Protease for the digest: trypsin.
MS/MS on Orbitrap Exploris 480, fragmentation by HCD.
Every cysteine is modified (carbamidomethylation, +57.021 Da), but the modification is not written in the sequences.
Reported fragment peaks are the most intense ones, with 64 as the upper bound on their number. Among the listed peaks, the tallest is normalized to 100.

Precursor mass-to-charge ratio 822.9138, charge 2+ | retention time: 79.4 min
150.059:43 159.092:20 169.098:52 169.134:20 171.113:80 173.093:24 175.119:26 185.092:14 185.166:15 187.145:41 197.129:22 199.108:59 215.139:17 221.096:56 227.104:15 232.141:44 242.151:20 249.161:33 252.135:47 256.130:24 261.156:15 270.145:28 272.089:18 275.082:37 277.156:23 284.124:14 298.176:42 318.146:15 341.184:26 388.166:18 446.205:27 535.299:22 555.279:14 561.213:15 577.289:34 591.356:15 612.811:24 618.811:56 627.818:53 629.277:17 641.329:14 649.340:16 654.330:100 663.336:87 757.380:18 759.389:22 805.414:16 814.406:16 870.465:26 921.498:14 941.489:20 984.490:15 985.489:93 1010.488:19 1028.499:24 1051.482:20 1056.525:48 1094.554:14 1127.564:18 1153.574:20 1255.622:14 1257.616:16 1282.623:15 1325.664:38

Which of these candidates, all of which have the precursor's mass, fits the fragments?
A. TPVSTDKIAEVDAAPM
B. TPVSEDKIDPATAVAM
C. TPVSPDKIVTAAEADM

B, peptide TPVSEDKIDPATAVAM. Count of matched b and y ions: 4 for A, 13 for B and 3 for C.

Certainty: 99%
Annotated peaks:
* 150.059 = y(1)
* 221.096 = y(2)
* 199.108 = b(2)
* 298.176 = b(3)
* 629.277 = b(6)
* 757.380 = b(7)
* 870.465 = b(8)
* 985.489 = b(9)
* 1153.574 = b(11)
* 577.289 = b(11)++
* 627.818 = b(12)++
* 1325.664 = b(13)
* 663.336 = b(13)++
* 618.811 = b(12)-H2O++
* 654.330 = b(13)-H2O++
* 171.113 = a(2)
* 814.406 = precursor-NH3++
* 169.098 = internal-PA
* 169.134 = internal-PV-CO
* 173.093 = internal-AT
* 197.129 = internal-PV
* 242.151 = internal-AVA
* 252.135 = internal-PAT-H2O
* 270.145 = internal-PAT
* 284.124 = internal-DPA
* 341.184 = internal-PATA